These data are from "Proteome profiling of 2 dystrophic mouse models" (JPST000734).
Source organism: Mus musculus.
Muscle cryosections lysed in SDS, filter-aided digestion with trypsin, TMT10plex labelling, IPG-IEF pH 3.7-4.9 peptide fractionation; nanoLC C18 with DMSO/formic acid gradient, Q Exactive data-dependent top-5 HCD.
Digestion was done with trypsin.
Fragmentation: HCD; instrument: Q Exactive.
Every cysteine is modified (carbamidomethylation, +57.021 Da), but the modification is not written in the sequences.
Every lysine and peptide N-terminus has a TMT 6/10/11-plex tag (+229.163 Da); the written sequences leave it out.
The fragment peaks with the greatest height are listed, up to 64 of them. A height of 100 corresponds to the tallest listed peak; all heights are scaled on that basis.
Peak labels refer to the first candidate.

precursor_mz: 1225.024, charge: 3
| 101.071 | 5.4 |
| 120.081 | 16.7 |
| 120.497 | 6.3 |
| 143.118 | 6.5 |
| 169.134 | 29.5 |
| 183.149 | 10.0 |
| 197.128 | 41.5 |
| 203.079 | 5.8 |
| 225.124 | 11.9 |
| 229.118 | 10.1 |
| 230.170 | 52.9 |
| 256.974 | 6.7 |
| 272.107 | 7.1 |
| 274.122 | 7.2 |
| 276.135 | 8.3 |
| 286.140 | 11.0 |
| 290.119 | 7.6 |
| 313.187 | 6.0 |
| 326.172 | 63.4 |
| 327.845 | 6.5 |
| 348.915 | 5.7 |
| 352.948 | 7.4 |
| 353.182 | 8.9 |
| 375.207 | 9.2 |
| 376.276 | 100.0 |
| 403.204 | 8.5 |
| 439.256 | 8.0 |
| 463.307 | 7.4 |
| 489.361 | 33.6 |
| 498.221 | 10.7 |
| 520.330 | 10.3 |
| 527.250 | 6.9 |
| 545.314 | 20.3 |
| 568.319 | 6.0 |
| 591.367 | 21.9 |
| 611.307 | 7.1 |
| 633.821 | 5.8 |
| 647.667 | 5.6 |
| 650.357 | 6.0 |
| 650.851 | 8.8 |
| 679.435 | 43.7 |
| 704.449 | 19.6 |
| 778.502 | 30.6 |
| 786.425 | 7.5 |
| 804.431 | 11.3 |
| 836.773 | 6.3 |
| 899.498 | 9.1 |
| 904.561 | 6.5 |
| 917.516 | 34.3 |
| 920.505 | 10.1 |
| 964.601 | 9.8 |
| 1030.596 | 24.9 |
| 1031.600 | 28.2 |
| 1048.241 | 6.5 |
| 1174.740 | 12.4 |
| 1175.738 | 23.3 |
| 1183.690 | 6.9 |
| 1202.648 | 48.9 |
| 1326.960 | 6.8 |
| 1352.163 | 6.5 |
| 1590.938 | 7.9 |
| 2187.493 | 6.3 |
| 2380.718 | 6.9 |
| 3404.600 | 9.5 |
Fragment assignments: 376.28 [y1]; 489.36 [y2]; 679.44 [y3]; 778.50 [y4]; 964.60 [y6]; 1174.74 [y8]; 545.31 [b3]; 804.43 [b6]; 917.52 [b7]; 1030.60 [b8]; 1202.65 [b10]; 786.43 [b6-H2O]; 899.50 [b7-H2O]; 169.13 [int PV-CO]; 197.13 [int PV]; 229.12 [int VE]; 276.14 [int FQ]; 286.14 [int IGD]; 313.19 [int LQA]; 326.17 [int PVE]; 439.26 [int PVEL]; 101.07 [Q immonium]; 120.08 [F immonium]; 230.17 [cleaved tag]; 1031.60 [b8+i]
Candidate: LSDASTLIGDPVELQAVVEGFQPISVVW[Trp->Kynurenin]LK - weak
Observed mass: 3672.050 Da